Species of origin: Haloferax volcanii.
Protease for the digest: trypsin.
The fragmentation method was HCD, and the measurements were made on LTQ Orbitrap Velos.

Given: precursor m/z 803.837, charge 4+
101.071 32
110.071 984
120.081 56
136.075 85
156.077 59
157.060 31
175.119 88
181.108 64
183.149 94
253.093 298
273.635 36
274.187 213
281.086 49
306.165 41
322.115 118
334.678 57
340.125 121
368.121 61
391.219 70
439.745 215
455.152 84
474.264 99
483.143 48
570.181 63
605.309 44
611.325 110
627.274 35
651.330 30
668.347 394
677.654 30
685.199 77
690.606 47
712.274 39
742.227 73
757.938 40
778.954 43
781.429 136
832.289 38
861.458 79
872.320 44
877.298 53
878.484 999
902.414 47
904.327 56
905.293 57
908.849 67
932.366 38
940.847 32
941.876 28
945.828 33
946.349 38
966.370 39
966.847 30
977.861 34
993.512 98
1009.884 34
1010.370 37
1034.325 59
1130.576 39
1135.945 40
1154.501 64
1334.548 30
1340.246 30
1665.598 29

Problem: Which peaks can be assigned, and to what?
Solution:
175.119: y1
274.187: y2
474.264: y4
611.325: y5
306.165: y5++
668.347: y6
334.678: y6++
781.429: y7
391.219: y7++
878.484: y8
439.745: y8++
993.512: y9
1130.576: y10
340.125: b3
455.152: b4
570.181: b5
685.199: b6
742.227: b7
905.293: b8
1034.325: b9
904.327: b15++
977.861: b16++
778.954: b19+++
861.458: y8-NH3
322.115: b3-H2O
877.298: a8
253.093: int(DH)
368.121: int(DHD)
483.143: int(DHDD)
627.274: int(PDREE)
101.071: imm(Q)
110.071: imm(H)
120.081: imm(F)
136.075: imm(Y)

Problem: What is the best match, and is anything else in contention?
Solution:
- SDHDDDGYEM(+15.99)PDREEFQHDPLGHAEVR (confident, 99%)

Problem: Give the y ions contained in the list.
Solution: y1, y2, y4, y5, y6, y7, y8, y9 and y10.

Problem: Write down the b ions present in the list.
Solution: b3, b4, b5, b6, b7, b8, b9, b15, b16 and b19.

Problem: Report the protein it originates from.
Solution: Deoxyhypusine synthase (JK351_15705, A0A8T5CR17), residues 2 to 28 (other genes whose proteins hold it: 1).

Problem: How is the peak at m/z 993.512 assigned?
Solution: The peak at m/z 993.512 comes from y9, that is, the last 9 residues (DPLGHAEVR), charge 1+.